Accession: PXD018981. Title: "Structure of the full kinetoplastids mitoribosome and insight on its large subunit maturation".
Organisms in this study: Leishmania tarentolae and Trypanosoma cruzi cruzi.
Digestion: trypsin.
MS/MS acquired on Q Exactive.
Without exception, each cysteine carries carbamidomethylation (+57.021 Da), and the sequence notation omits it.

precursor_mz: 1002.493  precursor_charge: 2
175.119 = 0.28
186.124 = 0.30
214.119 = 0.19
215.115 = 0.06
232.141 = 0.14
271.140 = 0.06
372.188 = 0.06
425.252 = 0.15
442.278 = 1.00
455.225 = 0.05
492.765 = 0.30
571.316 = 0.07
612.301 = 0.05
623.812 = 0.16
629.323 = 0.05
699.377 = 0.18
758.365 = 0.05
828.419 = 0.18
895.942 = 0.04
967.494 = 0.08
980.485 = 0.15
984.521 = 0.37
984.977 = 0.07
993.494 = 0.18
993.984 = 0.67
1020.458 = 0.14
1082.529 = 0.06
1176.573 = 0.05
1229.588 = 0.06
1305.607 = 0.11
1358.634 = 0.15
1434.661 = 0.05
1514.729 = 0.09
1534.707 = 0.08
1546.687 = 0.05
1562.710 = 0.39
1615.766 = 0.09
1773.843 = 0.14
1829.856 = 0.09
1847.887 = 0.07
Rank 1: NVGTTGVEFDREQEPIGR, probability 99%
Bond coverage: 12 of 17
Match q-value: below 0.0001
Measured neutral mass: 2002.971 Da
Order not fixed by the main ion series: N1-V2, T5-V7, F9-D10, P15-I16
Peak annotations:
y1: 175.119
y2: 232.141
y4: 442.278
y5: 571.316
y6: 699.377
y7: 828.419
y8: 984.521
y10 2+: 623.812
y16 2+: 895.942
b2: 214.119
b3: 271.140
b4: 372.188
b7: 629.323
b8: 758.365
b10: 1020.458
b11: 1176.573
b12: 1305.607
b14: 1562.710
b17: 1829.856
y2-NH3: 215.115
y4-NH3: 425.252
y8-NH3: 967.494
y9-NH3: 1082.529
y10-NH3: 1229.588
y11-NH3: 1358.634
y13-NH3: 1514.729
y14-NH3: 1615.766
y16-NH3: 1773.843
b5-H2O: 455.225
b7-NH3: 612.301
a2: 186.124
a14: 1534.707
parent-H2O 2+: 993.494
parent-NH3 2+: 993.984